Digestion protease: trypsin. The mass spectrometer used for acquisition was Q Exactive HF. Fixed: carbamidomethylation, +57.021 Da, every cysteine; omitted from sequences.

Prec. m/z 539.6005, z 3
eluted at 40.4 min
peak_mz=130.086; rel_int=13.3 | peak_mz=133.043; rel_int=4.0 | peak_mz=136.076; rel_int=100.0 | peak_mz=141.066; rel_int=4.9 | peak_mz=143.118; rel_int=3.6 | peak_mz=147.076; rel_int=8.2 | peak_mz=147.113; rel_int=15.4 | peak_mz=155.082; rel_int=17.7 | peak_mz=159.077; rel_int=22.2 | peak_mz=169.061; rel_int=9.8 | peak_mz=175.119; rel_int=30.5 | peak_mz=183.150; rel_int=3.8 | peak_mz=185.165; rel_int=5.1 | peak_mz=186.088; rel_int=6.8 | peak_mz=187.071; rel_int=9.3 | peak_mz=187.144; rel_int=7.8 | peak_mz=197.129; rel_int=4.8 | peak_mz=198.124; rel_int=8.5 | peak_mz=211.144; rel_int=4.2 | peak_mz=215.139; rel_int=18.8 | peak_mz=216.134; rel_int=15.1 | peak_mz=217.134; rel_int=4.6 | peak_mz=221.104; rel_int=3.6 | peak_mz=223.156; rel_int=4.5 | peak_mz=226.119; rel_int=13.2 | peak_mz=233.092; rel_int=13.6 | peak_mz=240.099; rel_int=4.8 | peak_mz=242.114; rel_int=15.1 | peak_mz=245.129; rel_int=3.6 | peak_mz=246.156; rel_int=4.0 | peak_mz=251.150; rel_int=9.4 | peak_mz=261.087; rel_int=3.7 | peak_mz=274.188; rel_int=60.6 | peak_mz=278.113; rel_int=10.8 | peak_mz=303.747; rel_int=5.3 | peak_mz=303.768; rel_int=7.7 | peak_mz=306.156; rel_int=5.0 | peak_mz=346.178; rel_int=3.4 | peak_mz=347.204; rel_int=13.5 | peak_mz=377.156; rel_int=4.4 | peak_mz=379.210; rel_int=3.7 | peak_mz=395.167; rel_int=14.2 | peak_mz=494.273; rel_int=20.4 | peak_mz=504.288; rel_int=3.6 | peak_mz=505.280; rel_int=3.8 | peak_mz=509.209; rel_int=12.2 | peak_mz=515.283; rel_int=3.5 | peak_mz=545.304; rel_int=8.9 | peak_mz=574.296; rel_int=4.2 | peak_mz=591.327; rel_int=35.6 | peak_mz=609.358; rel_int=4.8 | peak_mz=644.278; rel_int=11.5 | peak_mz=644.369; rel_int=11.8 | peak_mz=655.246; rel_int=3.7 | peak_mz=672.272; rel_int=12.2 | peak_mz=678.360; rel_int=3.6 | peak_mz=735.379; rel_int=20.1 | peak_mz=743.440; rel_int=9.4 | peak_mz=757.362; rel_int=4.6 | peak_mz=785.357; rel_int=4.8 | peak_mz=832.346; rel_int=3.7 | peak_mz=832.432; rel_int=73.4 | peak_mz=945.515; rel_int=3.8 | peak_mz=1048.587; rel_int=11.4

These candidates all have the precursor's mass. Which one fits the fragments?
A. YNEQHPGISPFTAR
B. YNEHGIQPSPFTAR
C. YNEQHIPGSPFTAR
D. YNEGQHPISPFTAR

The answer is YNEQHIPGSPFTAR, option C.

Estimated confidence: secure
Assignments: y(1)+ (175.119) | y(2)+ (246.156) | y(3)+ (347.204) | y(4)+ (494.273) | y(5)+ (591.327) | y(6)+ (678.360) | y(7)+ (735.379) | y(8)+ (832.432) | y(9)+ (945.515) | b(2)+ (278.113) | b(5)+ (672.272) | b(6)+ (785.357) | y(5)-NH3+ (574.296) | b(2)-NH3+ (261.087) | b(5)-NH3+ (655.246) | a(5)+ (644.278) | a(6)+ (757.362) | internal PG (155.082) | internal IP-CO (183.150) | internal IP (211.144) | internal PF-CO (217.134) | internal HI-CO (223.156) | internal PGS (242.114) | internal PF (245.129) | internal HI (251.150) | internal PFT (346.178) | internal EQH-H2O (377.156) | internal QHI (379.210) | internal EQH (395.167) | internal NEQH (509.209) | imm(Y) (136.076)